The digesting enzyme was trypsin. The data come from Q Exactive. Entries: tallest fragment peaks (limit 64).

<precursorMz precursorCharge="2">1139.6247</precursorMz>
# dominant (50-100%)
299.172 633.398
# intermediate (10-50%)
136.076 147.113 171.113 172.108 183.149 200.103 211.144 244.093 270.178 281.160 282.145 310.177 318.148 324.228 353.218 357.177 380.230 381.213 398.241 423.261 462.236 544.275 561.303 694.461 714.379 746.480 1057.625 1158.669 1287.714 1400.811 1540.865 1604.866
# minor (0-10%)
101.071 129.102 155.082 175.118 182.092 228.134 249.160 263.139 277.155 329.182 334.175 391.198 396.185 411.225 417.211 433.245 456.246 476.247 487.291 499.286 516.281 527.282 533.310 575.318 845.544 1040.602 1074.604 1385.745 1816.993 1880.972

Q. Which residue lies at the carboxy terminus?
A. K = lysine.

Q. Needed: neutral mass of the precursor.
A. Evaluating 2 × (m/z − 1.00728) gives 2277.235 Da.

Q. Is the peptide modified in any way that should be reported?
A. Yes, specifically oxidation on M8.

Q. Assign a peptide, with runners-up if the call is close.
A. QAVVYLGM[+15.9949]IETPDVLPLLYK
Confidence: high

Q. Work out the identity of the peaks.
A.
y5 633.398
b3 299.172
y9 1057.625
b2 200.103
b4-NH3 381.213
y11 1287.714
b4 398.241
y10 1158.669
y2 310.177
b5-NH3 544.275
y12 1400.811
y14-CH4SO 1540.865
internal LPL 324.228
immonium Y 136.076
internal LP 211.144
y6 746.480
y14 1604.866
b4-H2O 380.230
y1 147.113
a2 172.108
b3-H2O 281.160
internal LGM[+15.9949] 318.148
y3 423.261
b3-NH3 282.145
internal LP-CO 183.149
b5 561.303
b7-NH3 714.379
internal AV 171.113
b2-H2O 182.092
internal VY 263.139
internal AVVY 433.245
y7 845.544
y1-H2O 129.102
internal PLLY 487.291
internal YL 277.155
internal YL-CO 249.160
a1 101.071
internal YLG 334.175
a5 533.310
y9-NH3 1040.602

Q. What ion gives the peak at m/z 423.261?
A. m/z 423.261 corresponds to y3, i.e. the last 3 residues (LYK), charge 1+.

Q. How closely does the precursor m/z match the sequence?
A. m/z calculated: 1139.6238. Resulting error: +0.8 ppm.

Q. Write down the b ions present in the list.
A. b2, b3, b4 and b5.